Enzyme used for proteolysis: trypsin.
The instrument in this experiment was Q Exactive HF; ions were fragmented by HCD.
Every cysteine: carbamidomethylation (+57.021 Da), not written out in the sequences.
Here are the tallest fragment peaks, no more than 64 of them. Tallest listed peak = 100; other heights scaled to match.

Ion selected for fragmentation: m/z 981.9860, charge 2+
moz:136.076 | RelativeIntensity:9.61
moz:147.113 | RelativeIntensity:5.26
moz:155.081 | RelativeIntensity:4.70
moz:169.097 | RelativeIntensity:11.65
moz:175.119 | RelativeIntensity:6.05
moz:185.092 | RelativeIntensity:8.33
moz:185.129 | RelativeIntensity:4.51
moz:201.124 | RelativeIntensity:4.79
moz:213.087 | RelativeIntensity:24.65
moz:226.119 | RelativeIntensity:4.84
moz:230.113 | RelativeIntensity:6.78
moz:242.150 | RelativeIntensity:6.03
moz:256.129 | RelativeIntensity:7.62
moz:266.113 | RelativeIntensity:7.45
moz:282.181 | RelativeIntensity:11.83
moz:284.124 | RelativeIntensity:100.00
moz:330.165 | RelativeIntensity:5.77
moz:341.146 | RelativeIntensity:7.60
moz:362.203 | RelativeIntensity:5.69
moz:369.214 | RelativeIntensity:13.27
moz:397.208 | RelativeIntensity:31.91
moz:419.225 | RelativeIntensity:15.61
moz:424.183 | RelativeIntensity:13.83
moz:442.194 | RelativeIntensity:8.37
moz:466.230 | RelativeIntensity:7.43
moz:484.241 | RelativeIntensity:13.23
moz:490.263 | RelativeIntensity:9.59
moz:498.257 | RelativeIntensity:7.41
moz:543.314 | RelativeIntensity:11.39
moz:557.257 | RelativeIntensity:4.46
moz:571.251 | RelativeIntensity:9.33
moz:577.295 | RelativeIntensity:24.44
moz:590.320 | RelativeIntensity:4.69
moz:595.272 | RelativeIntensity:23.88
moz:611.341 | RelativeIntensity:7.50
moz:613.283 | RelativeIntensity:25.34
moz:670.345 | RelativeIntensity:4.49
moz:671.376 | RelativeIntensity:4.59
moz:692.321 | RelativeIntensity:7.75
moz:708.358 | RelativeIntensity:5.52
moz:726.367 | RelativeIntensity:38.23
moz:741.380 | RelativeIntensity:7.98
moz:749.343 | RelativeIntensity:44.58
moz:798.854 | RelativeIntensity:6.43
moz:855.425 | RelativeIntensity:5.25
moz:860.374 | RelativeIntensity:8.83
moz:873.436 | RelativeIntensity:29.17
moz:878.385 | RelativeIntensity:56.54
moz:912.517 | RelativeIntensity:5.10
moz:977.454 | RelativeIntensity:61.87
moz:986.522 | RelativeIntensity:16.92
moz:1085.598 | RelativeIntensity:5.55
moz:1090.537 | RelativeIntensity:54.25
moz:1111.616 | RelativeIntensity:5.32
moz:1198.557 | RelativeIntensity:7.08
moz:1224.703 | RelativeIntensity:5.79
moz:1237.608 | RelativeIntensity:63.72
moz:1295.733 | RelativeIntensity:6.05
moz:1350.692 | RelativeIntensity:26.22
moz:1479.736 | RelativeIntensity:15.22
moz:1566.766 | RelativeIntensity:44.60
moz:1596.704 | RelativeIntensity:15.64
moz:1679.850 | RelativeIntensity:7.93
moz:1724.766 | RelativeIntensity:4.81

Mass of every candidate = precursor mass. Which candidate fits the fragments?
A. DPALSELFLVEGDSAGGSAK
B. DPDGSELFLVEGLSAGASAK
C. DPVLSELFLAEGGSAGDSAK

A, that is, DPALSELFLVEGDSAGGSAK. Match counts for b and y ions: 24 for A, 2 for B and 7 for C.

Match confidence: 0.99
Ion assignments:
147.113 y1
169.097 PA internal
185.092 a2
185.129 AL internal
201.124 y2-17
213.087 b2
256.129 a3
266.113 b3-18
282.181 PAL internal
284.124 b3
330.165 LSE internal
362.203 y4
369.214 a4
397.208 b4
419.225 y5
466.230 b5-18
484.241 b5
490.263 y6
498.257 PALSE internal
577.295 y7
595.272 b6-18
611.341 PALSEL internal
613.283 b6
692.321 y8
708.358 b7-18
726.367 b7
749.343 y9
855.425 b8-18
860.374 y10-18
873.436 b8
878.385 y10
977.454 y11
986.522 b9
1085.598 b10
1090.537 y12
1237.608 y13
1350.692 y14
1479.736 y15
1566.766 y16
1679.850 y17